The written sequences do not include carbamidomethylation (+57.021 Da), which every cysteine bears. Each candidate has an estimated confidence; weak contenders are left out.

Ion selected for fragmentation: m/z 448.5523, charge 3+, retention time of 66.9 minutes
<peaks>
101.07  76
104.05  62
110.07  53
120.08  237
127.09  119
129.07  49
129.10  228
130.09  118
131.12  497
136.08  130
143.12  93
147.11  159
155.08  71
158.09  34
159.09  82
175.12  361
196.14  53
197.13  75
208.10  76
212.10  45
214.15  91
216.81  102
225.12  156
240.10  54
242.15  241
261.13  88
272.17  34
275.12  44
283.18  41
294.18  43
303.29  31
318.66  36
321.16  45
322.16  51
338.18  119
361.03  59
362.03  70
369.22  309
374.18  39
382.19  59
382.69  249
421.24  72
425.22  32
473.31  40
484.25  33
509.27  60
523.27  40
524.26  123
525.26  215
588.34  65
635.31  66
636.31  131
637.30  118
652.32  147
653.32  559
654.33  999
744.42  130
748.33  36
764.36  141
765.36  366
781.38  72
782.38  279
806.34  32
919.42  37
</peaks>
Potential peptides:
#1 [Gln->pyro-Glu]-QKDGHGEAIMFK	0.90
PTMs: cyclisation to pyroglutamate on the N-terminus; Formula: C59H90N16O18S; Theoretical neutral mass: 1342.6340 Da; Error: +0.8 ppm; Bond coverage: 5 of 11; Precursor neutral mass: 1342.635 Da; Order not fixed by the main ion series: Q1-H5, G6-A8
Peak labels: 101.07: Imm-Q; 104.05: Imm-M; 110.07: Imm-H; 120.08: Imm-F; 129.10: y1-H2O; 130.09: y1-NH3; 147.11: y1; 275.12: b5^2+; 294.18: y2; 425.22: y3; 806.34: b8; 919.42: b9

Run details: Species of origin: Homo sapiens. Recorded for this sample: material: brain tissue; clinical group: control. Protease used: trypsin. Setup: Q Exactive HF, HCD.